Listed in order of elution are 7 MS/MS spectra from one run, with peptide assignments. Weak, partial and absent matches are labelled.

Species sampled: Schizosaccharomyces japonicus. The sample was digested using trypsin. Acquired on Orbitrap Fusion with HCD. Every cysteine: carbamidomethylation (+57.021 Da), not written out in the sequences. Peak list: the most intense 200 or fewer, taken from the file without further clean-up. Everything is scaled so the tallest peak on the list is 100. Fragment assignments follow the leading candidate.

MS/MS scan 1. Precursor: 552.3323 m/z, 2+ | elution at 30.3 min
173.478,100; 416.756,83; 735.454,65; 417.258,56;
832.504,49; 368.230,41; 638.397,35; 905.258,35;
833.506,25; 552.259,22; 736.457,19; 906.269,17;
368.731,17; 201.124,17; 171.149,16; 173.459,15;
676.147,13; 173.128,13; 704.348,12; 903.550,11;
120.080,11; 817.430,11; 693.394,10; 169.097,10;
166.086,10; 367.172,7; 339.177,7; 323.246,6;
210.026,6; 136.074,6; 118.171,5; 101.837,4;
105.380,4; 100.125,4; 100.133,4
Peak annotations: 169.097 -> internal AP, 173.128 -> a2, 201.124 -> b2, 368.230 -> y7²⁺, 368.731 -> y7²⁺ isotope, 416.756 -> y8²⁺, 417.258 -> y8²⁺ isotope, 638.397 -> y6, 735.454 -> y7, 736.457 -> y7 isotope, 832.504 -> y8, 833.506 -> y8 isotope, 903.550 -> y9
Call: SIAPPPVAPVR, fairly high, 85%; something unlisted, very low, 15%
Modified residues: none
Source protein: RNA-binding protein (rna15, B6JXU9)
Location: 330-340
Organism: Schizosaccharomyces japonicus
Neutral mass: 1102.650 Da
Peptide ends: one end was not made by the enzyme
Stretches of unproven order: S1-I2, P6-R11

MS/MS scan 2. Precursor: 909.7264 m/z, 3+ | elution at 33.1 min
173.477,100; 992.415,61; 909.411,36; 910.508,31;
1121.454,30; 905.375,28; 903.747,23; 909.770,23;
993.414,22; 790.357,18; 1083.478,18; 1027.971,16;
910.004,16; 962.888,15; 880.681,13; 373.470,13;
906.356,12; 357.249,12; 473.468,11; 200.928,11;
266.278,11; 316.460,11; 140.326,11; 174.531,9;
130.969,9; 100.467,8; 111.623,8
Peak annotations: 790.357 -> y7, 905.375 -> y8, 962.888 -> y17-NH3²⁺, 992.415 -> y9, 993.414 -> y9 isotope, 1027.971 -> y18²⁺, 1083.478 -> b10-NH3, 1121.454 -> y10
Call: EPTSEEIEKGEYDVESN(deam)GEAEQEK, low, 60%; something unlisted, low, 40%
Neutral mass: 2726.157 Da

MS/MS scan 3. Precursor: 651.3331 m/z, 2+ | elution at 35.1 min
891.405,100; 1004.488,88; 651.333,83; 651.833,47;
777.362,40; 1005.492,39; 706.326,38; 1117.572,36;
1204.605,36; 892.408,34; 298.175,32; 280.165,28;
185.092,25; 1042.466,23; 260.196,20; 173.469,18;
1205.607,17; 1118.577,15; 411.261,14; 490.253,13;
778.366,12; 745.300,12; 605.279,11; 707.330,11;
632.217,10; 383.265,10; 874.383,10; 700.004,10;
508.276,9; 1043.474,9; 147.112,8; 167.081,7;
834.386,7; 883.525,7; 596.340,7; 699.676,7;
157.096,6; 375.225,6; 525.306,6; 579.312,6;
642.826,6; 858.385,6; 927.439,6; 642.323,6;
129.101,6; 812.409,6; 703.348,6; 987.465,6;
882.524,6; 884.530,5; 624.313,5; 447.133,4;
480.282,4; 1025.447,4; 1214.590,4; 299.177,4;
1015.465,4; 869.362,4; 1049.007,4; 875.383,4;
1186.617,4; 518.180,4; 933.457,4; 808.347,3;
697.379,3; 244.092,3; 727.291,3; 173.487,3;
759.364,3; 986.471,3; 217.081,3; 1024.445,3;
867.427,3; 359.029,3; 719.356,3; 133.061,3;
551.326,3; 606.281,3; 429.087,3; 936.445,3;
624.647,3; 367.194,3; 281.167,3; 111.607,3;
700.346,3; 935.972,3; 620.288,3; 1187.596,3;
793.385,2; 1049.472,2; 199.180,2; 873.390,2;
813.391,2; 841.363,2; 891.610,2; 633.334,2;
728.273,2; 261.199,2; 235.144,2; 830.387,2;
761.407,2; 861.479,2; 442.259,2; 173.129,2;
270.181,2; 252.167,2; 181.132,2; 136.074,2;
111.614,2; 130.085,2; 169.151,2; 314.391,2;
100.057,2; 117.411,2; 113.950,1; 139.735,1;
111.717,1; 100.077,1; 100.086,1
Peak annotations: 129.101 -> y1-H2O, 130.085 -> y1-NH3, 147.112 -> y1, 157.096 -> a2, 167.081 -> b2-H2O, 185.092 -> b2, 217.081 -> internal TD, 260.196 -> y2, 261.199 -> y2 isotope, 270.181 -> a3, 280.165 -> b3-H2O, 281.167 -> b3-H2O isotope, 298.175 -> b3, 299.177 -> b3 isotope, 375.225 -> y3, 383.265 -> a4, 411.261 -> b4, 447.133 -> internal TDDD, 490.253 -> y4, 508.276 -> b5-NH3, 525.306 -> b5, 579.312 -> b6-NH3, 596.340 -> b6, 605.279 -> y5, 606.281 -> y5 isotope, 642.323 -> p-H2O²⁺, 642.826 -> p-NH3²⁺, 651.333 -> p²⁺, 651.833 -> p²⁺ isotope, 697.379 -> b7, 706.326 -> y6, 707.330 -> y6 isotope, 777.362 -> y7, 778.366 -> y7 isotope, 812.409 -> b8, 873.390 -> y8-H2O, 874.383 -> y8-NH3, 875.383 -> y8-NH3 isotope, 891.405 -> y8, 892.408 -> y8 isotope, 927.439 -> b9, 986.471 -> y9-H2O, 987.465 -> y9-NH3, 1004.488 -> y9, 1005.492 -> y9 isotope, 1024.445 -> b10-H2O, 1025.447 -> b10-NH3, 1042.466 -> b10, 1043.474 -> b10 isotope, 1117.572 -> y10, 1118.577 -> y10 isotope, 1204.605 -> y11, 1205.607 -> y11 isotope
Call: PSILNATDDDIK, high, 99%
Modified residues: none
Source protein: Small ribosomal subunit protein uS2A (rps0a, B6K180)
Location: 7-18
Organism: Schizosaccharomyces japonicus
Neutral mass: 1300.652 Da
Stretches of unproven order: none

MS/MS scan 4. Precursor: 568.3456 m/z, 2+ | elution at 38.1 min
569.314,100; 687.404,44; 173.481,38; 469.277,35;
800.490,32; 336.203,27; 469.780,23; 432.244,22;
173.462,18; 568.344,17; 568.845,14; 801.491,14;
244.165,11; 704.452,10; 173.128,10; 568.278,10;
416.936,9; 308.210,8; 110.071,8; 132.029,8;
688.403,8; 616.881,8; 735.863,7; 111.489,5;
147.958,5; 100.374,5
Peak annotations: 110.071 -> immonium H, 308.210 -> a3, 336.203 -> b3, 432.244 -> y4, 469.277 -> y9²⁺, 469.780 -> y9²⁺ isotope, 568.344 -> p²⁺, 568.845 -> p²⁺ isotope, 687.404 -> y7, 688.403 -> y7 isotope, 704.452 -> b7, 800.490 -> y8, 801.491 -> y8 isotope
Call: VVHIVGVPSTK, fairly high, 90%
Modified residues: none
Neutral mass: 1134.677 Da
Peptide ends: one end was not made by the enzyme
Stretches of unproven order: V5-V7, P8-K11

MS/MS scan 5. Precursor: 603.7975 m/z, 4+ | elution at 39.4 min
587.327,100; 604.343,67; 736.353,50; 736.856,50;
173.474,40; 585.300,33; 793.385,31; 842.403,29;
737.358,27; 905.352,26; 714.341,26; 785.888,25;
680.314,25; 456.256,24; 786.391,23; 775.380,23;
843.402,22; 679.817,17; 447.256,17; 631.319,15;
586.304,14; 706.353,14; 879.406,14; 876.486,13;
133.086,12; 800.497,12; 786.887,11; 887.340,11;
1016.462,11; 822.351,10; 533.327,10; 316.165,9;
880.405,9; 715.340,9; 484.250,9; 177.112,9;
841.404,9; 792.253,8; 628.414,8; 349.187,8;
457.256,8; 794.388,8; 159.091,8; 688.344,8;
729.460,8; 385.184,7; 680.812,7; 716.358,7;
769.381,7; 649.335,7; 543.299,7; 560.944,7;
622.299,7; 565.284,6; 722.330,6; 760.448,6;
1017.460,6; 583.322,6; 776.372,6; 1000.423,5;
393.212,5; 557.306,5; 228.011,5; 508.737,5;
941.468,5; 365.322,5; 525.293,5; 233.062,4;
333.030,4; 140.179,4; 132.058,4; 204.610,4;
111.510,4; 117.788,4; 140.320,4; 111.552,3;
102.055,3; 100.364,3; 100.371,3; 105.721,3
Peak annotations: 102.055 -> immonium E, 456.256 -> b4, 457.256 -> b4 isotope, 508.737 -> y10²⁺, 557.306 -> a5, 565.284 -> y11²⁺, 585.300 -> b5, 586.304 -> b5 isotope, 622.299 -> y12²⁺, 679.817 -> y13²⁺, 680.314 -> y13²⁺ isotope, 680.812 -> y13²⁺ 2nd isotope, 714.341 -> b6, 715.340 -> b6 isotope, 736.353 -> y14²⁺, 736.856 -> y14²⁺ isotope, 737.358 -> y14²⁺ 2nd isotope, 785.888 -> y15²⁺, 786.391 -> y15²⁺ isotope, 786.887 -> y15²⁺ 2nd isotope, 841.404 -> y16-NH3²⁺, 842.403 -> b7, 843.402 -> b7 isotope, 879.406 -> y9, 880.405 -> y9 isotope, 941.468 -> b8, 1016.462 -> y10, 1017.460 -> y10 isotope
Call: RVAEEEQVLDNLHSATDAASEK, fairly high, 90%
Modified residues: none
Source protein: Reticulon-like protein (rtn1, B6JZ25)
Location: 16-37
Organism: Schizosaccharomyces japonicus
Neutral mass: 2411.161 Da
Peptide ends: one end was not made by the enzyme
Stretches of unproven order: R1-E4, S14-K22

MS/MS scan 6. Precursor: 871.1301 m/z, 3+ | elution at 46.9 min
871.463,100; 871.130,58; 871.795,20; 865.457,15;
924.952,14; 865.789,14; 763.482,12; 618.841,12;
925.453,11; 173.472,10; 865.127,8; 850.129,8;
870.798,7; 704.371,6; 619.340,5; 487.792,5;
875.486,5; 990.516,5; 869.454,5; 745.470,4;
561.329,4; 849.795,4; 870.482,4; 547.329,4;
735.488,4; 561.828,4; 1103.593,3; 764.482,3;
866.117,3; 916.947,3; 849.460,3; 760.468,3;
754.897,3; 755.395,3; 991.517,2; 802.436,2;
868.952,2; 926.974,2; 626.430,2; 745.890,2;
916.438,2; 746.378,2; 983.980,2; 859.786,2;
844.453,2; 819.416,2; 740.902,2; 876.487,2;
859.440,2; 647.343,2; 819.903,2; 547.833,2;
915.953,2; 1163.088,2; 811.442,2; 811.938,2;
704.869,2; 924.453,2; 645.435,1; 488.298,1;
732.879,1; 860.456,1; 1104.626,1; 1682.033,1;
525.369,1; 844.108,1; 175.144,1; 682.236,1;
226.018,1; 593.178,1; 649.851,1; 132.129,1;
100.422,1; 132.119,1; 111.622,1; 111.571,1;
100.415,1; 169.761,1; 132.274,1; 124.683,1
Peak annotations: 860.456 -> b16²⁺, 865.127 -> p-NH3³⁺, 865.457 -> y16²⁺, 990.516 -> y9, 991.517 -> y9 isotope, 1103.593 -> y10
Call: IFSDSLAFNPAKDTLVDAEGKPFK selected as M+1, low, 45%; NVPIRPEATSRTLTRVGENNEEK selected as M+1, very low, 15%; something unlisted, low, 40%
Neutral mass: 2610.368 Da (M+1 peak)

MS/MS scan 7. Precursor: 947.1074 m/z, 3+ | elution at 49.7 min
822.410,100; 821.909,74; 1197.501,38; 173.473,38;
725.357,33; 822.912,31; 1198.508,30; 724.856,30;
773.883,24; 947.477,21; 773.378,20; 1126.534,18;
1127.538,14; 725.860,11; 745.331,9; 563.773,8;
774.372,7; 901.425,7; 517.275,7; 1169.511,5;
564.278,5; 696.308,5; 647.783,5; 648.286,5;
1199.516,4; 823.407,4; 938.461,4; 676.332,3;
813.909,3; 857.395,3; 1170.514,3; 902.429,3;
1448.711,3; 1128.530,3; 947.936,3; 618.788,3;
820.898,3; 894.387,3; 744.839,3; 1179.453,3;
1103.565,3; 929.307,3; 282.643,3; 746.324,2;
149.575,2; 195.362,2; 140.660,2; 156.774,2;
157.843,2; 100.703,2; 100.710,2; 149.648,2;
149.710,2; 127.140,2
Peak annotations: 517.275 -> internal PPPPQ, 563.773 -> y11²⁺, 564.278 -> y11²⁺ isotope, 647.783 -> b14²⁺, 648.286 -> b14²⁺ isotope, 676.332 -> y13²⁺, 696.308 -> b15²⁺, 724.856 -> y14²⁺, 725.357 -> y14²⁺ isotope, 725.860 -> y14²⁺ 2nd isotope, 744.839 -> b16²⁺, 773.378 -> y15²⁺, 773.883 -> y15²⁺ isotope, 821.909 -> y16²⁺, 822.410 -> y16²⁺ isotope, 822.912 -> y16²⁺ 2nd isotope, 823.407 -> y16²⁺ 3rd isotope, 857.395 -> b18²⁺, 901.425 -> y9, 902.429 -> y9 isotope, 1126.534 -> y11, 1127.538 -> y11 isotope, 1169.511 -> a13, 1170.514 -> a13 isotope, 1197.501 -> b13, 1198.508 -> b13 isotope, 1199.516 -> b13 2nd isotope, 1448.711 -> y14
Call: WTHPGGN(deam)GGFGGAPPPPQPQGGFFGGGFR, low, 50%; something unlisted, low, 50%
Neutral mass: 2838.300 Da